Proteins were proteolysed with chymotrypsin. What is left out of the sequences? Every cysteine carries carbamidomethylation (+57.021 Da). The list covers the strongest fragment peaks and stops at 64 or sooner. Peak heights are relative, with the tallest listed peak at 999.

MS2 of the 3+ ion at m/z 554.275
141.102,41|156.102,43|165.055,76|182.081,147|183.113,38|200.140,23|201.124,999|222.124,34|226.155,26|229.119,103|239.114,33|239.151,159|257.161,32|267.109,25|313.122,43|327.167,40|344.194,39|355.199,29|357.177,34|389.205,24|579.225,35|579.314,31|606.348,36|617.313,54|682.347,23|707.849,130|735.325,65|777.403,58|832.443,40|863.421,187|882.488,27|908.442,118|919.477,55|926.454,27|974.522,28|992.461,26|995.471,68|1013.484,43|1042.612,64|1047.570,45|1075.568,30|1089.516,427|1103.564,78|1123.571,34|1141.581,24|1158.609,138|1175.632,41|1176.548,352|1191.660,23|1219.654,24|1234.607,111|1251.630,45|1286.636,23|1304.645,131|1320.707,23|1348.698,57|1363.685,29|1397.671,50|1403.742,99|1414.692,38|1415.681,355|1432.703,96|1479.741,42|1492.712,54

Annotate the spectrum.
182.081	y1
313.122	y2
579.225	y4
735.325	y5
863.421	y6
992.461	y7
1089.516	y8
1176.548	y9
1304.645	y10
1432.703	y11
229.119	b2
357.177	b3
1219.654	b10
1348.698	b11
1479.741	b12
1286.636	y10-H2O
1414.692	y11-H2O
1415.681	y11-NH3
707.849	y11-H2O^2
201.124	a2
1191.660	a10
1320.707	a11
239.114	int(HE-CO)
257.161	int(QK)
267.109	int(HE)
344.194	int(QKS)
355.199	int(PEK)
777.403	int(PEKRHE)

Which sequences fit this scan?
DIQKSPEKRHEMY, probability 99%

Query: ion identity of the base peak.
That's a2 at m/z 201.124, in other words the first 2 residues (DI), charge 1+, minus CO.

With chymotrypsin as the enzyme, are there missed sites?
No.